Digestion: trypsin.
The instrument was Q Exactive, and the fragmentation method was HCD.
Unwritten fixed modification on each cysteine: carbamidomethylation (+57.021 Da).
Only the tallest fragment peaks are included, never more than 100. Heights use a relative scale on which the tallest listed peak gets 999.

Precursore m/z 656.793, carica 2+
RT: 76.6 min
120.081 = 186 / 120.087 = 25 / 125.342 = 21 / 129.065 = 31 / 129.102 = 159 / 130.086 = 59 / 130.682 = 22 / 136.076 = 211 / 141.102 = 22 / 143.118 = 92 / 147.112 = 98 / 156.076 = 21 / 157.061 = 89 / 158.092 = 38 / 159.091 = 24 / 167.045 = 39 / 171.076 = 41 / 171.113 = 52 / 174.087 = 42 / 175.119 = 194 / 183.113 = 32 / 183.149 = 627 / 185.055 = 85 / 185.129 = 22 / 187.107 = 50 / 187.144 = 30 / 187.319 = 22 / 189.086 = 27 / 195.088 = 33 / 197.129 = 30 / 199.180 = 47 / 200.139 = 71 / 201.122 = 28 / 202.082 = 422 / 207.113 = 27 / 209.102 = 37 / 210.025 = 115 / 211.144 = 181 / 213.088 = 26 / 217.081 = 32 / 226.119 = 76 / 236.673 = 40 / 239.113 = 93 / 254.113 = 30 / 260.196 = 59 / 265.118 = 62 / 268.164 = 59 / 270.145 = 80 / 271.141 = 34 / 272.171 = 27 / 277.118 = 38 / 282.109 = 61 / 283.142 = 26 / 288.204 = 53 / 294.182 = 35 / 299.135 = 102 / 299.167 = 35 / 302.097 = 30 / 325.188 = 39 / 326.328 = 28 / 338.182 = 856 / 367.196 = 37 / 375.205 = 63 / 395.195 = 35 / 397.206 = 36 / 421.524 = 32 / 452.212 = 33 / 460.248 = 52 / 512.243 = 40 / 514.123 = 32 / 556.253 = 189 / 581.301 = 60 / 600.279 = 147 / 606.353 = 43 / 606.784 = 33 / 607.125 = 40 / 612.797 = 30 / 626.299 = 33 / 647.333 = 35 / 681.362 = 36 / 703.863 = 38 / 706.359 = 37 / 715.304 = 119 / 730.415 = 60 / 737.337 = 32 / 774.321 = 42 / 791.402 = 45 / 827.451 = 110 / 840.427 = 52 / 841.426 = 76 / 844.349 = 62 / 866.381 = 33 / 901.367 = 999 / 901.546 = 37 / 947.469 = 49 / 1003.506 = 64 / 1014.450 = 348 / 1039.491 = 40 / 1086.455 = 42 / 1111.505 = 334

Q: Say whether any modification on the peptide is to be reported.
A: No reportable modification.

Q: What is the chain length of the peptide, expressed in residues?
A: 11 residues in total.

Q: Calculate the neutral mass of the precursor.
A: Neutral mass: 1311.571 Da; formula: (m/z − 1.00728) × 2.

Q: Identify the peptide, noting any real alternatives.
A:
  SNPLGEDFDYR 99%

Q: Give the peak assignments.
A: immonium F = 120.081 | immonium Y = 136.076 | int. LG-CO = 143.118 | y1-NH3 = 158.092 | int. LG = 171.113 | a2 = 174.087 | y1 = 175.119 | int. PL-CO = 183.149 | b2-NH3 = 185.055 | b2 = 202.082 | int. PL = 211.144 | int. PLG = 268.164 | a3 = 271.141 | b3-NH3 = 282.109 | b3 = 299.135 | int. GED = 302.097 | int. NPL = 325.188 | y2 = 338.182 | b4-NH3 = 395.195 | int. PLGE = 397.206 | b5-NH3 = 452.212 | y9++ = 556.253 | y4 = 600.279 | y5 = 715.304 | y6 = 844.349 | y7 = 901.367 | y8 = 1014.450 | y9 = 1111.505

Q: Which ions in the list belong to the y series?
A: y1, y2, y4, y5, y6, y7, y8 and y9.

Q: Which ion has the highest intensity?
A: For m/z 901.367, the assignment is y7: the last 7 residues (GEDFDYR), charge 1+.